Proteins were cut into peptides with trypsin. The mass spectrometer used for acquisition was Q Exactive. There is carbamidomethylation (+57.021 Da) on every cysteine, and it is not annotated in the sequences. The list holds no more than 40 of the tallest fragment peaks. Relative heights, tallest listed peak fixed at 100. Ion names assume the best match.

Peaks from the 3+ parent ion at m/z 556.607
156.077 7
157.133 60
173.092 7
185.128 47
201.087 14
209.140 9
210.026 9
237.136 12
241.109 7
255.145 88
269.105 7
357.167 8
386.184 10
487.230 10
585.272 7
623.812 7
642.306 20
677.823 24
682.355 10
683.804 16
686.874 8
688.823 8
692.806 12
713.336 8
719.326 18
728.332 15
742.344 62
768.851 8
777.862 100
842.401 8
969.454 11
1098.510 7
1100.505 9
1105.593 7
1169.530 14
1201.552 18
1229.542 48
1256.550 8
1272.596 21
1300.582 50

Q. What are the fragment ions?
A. 255.145 -> y2 +HV; 386.184 -> y3 +M; 487.230 -> y4 +T; 357.167 -> y6^2 +PE; 642.306 -> y11^2; 677.823 -> y12^2 +A; 742.344 -> y13^2 +E; 777.862 -> y14^2 +A; 185.128 -> b2 +IA; 237.136 -> y2-H2O; 1169.530 -> y10-NH3; 768.851 -> y14-H2O^2; 157.133 -> a2; 173.092 -> AE-CO internal; 201.087 -> AE internal; 241.109 -> MH-CO internal; 269.105 -> MH internal

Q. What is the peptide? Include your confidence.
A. IAEAPRTESPETMHV
Reliability: secure, 99%